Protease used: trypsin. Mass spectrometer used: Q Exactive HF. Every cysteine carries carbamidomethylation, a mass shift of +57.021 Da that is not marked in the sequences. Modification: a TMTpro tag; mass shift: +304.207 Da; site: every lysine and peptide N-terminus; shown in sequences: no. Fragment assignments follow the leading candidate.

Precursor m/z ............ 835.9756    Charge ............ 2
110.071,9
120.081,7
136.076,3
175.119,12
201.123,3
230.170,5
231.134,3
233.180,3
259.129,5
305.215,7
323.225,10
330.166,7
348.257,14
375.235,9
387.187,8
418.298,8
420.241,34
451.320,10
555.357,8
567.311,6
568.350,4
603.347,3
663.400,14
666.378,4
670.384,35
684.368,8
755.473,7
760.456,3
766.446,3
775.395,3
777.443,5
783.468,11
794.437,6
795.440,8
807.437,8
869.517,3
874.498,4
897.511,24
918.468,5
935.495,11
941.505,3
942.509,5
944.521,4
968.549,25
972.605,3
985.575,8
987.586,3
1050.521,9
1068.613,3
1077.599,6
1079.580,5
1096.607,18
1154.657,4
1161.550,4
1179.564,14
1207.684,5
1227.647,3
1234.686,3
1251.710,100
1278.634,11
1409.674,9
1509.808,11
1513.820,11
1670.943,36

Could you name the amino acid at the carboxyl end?
R, that is, arginine.

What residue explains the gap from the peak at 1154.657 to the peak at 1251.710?
The difference is 97.053, which corresponds to proline (P), residue mass 97.053.

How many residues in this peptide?
Residues: 12.

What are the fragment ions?
mz,ion
175.119,y1 +R
684.368,y6
944.521,y8 +FI
1154.657,y10 +PI
1251.710,y11 +P
420.241,b1 +D
874.498,b5
987.586,b6 +I
1234.686,y11-NH3
1670.943,prec
568.350,int(PPIFI)
120.081,imm(F)
305.215,cleaved tag

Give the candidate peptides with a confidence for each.
DPPIFIPTPVDR
Confidence in the match: confident

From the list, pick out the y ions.
y1, y6, y8, y10 and y11.

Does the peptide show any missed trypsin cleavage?
It has none.